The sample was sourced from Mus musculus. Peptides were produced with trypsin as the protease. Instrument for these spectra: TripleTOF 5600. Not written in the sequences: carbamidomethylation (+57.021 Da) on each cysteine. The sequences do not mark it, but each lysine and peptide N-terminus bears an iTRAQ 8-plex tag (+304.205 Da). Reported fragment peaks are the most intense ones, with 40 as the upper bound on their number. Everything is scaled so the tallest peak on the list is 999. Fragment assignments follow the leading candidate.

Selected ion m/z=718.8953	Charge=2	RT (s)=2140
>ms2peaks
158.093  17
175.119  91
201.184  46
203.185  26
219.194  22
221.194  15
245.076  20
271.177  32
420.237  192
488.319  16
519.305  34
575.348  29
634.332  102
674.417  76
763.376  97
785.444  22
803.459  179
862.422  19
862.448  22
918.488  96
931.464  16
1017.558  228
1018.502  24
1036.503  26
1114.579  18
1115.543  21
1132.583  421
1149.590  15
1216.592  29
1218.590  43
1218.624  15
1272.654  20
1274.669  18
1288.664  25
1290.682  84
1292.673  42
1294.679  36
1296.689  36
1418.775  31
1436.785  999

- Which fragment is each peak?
  y(1)-NH3+ at 158.09, y(1)+ at 175.12, y(2)-NH3+ at 271.18, b(1)+ at 420.24, y(4)+ at 488.32, b(2)+ at 519.31, y(5)+ at 575.35, b(3)+ at 634.33, y(6)+ at 674.42, b(4)+ at 763.38, y(7)-H2O+ at 785.44, y(7)+ at 803.46, b(5)+ at 862.45, y(8)+ at 918.49, b(6)-H2O+ at 931.46, y(9)+ at 1017.56, b(7)-H2O+ at 1018.50, b(7)+ at 1036.50, b(8)+ at 1149.59, parent+ at 1436.79

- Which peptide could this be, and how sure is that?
  DVDEVSSLLR 99%

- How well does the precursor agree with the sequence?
  Expected m/z 718.8985; deviation -4.5 ppm.

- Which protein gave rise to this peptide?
  T-complex protein 1 subunit theta (Cct8, P42932), residues 156 to 165 (not unique: other genes encoding it, 1).